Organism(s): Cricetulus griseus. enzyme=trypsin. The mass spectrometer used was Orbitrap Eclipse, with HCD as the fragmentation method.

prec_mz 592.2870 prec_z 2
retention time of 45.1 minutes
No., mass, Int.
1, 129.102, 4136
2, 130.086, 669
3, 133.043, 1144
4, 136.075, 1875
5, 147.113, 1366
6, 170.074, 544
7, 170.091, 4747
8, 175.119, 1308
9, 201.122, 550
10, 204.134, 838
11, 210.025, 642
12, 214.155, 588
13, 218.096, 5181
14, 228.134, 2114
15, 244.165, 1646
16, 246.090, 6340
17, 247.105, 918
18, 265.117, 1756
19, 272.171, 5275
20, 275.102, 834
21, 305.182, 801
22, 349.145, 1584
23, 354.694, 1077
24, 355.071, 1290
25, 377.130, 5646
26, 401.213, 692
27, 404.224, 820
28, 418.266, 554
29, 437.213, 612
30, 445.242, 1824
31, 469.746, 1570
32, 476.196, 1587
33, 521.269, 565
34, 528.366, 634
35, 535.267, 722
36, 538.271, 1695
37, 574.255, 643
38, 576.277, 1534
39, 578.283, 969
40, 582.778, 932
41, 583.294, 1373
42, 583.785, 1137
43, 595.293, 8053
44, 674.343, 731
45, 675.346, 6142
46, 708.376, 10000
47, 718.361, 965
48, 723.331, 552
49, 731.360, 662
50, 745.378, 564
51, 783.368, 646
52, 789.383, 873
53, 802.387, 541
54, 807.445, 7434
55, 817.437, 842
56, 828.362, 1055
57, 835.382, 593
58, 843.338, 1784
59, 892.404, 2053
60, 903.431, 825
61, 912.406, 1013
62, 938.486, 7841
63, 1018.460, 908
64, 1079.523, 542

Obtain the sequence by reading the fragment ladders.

The precursor has m/z 592.2870 and charge 2+, which gives a neutral mass of 1182.559 Da.

Reading from the C-terminal end, the y series starts at water plus a proton (19.018):
y1 175.119: +156.101 = R
y2 272.171: +97.052 = P
y3 401.213: +129.042 = E
y4 538.271: +137.058 = H
y5 595.293: +57.022 = G
y6 708.376: +113.083 = L/I
y7 807.445: +99.069 = V
y8 938.486: +131.041 = M
Mass difference, last y ion to MH+: 245.08 = a gap, perhaps M + N

Reading the b ions from the N-terminus, with a proton (1.007) as the start:
b2 246.090: +245.083 = a gap, perhaps M + N
b3 377.130: +131.040 = M
b4 476.196: +99.066 = V
b? 783.368: +307.172 = a stretch that the mass alone does not identify
b? 912.406: +129.038 = E
How far from the last b ion to MH+ minus water? 253.15 = a gap, perhaps P + R

Reading, N- to C-terminus: [245.083]MVLGHEPR (unresolved stretches are given as masses). L stands for leucine or isoleucine, which have the same mass.

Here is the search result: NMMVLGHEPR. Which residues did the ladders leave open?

NM accounts for the 245.083 gap (calc. 245.083).
The peptide's calculated mass is 1182.564 Da.

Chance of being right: 99%
Matched peaks:
ion	m/z
y6	708.376
y5	595.293
y8	938.486
y7	807.445
b2	246.090
b3	377.130
y2	272.171
a2	218.096
y4	538.271
b4	476.196
y8^2	469.746
y1	175.119
y6^2	354.694
b8	912.406
y7^2	404.224
y9^2	535.267
y3	401.213
b7	783.368
LGHE internal	437.213